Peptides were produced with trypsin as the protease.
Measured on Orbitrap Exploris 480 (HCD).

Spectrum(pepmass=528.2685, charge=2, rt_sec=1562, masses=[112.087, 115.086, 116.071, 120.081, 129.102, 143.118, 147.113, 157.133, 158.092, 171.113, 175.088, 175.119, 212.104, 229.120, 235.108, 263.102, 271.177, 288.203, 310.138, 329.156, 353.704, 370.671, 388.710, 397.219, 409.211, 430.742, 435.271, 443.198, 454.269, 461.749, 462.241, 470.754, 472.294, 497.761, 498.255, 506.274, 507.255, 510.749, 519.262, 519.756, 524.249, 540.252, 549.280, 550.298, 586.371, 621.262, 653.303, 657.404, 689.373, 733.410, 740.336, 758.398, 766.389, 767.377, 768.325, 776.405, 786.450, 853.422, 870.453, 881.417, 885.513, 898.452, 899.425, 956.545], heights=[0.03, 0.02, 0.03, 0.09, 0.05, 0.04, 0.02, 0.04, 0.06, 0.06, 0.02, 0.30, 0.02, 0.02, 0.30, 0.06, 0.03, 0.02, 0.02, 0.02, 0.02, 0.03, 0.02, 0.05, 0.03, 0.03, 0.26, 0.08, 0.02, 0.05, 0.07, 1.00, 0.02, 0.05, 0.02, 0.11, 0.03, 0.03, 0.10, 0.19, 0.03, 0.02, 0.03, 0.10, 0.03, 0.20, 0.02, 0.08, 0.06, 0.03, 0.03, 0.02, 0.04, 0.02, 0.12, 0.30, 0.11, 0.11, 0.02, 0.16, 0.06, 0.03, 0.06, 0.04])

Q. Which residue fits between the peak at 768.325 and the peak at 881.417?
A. Difference 113.092, in line with leucine or isoleucine (L/I) (residue mass 113.084).

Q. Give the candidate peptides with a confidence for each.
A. DFSRDFLR
Estimated confidence: very strong

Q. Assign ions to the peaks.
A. imm. R-NH3 (112.09) | imm. F (120.08) | y1-NH3 (158.09) | y1 (175.12) | a2 (235.11) | b2 (263.10) | y2-NH3 (271.18) | y2 (288.20) | y5++ (353.70) | y6-NH3++ (388.71) | y6++ (397.22) | y3 (435.27) | y7-H2O++ (461.75) | y7-NH3++ (462.24) | y7++ (470.75) | parent-H2O++ (519.26) | parent-NH3++ (519.76) | y4 (550.30) | b5 (621.26) | y5-NH3 (689.37) | a6 (740.34) | b6 (768.33) | y6-NH3 (776.41) | a7 (853.42) | b7 (881.42)

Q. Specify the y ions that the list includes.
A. y1, y2, y3, y4, y5, y6 and y7.

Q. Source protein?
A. Methylmalonyl-CoA mutase (Amuc_1984, B2UNS9), residues 577 to 584.

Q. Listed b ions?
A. b2, b5, b6 and b7.